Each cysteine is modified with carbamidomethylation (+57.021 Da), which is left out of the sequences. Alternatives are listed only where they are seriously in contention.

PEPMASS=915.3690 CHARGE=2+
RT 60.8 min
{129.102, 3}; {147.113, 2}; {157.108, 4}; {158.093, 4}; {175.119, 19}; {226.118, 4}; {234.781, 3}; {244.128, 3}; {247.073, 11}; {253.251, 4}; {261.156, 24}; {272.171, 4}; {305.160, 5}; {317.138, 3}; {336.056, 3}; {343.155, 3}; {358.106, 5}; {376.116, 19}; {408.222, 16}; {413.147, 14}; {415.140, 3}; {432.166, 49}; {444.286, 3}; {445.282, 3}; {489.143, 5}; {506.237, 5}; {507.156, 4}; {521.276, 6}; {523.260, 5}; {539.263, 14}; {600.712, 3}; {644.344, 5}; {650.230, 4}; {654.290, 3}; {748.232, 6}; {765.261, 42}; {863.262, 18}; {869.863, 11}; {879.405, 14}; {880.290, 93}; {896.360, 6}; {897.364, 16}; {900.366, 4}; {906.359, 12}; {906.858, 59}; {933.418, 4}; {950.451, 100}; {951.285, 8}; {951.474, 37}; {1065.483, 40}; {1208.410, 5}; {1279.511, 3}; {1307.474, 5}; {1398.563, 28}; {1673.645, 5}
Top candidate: RCDSMDDAPCVGGSFR
Reliability: 0.99
Molecular formula: C71H112N24O27S3
Monoisotopic mass: 1828.7291 Da
Precursor error: -3.1 ppm
Explained intensity: 69%
Bonds covered: 10 of 15
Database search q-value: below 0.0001
Observed mass: 1828.723 Da
Order taken from the database: S4-M5, P9-C10, G12-F15
Fragment assignments:
- 157.108: y(1)-H2O+
- 158.093: y(1)-NH3+
- 175.119: y(1)+
- 247.073: internal MD
- 305.160: y(2)-NH3+
- 317.138: b(2)+
- 415.140: b(3)-NH3+
- 432.166: b(3)+
- 506.237: y(5)-NH3+
- 523.260: y(5)+
- 650.230: b(5)+
- 748.232: b(6)-NH3+
- 765.261: b(6)+
- 863.262: b(7)-NH3+
- 879.405: y(8)+
- 880.290: b(7)+
- 906.359: parent-H2O++
- 906.858: parent-NH3++
- 933.418: y(9)-NH3+
- 950.451: y(9)+
- 1065.483: y(10)+
- 1208.410: b(10)+
- 1307.474: b(11)+
- 1398.563: y(13)+
- 1673.645: y(15)+

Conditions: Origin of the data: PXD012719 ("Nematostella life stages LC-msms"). Sample from Nematostella vectensis. The digestion used trypsin. MS instrument: Q Exactive | fragmentation: HCD.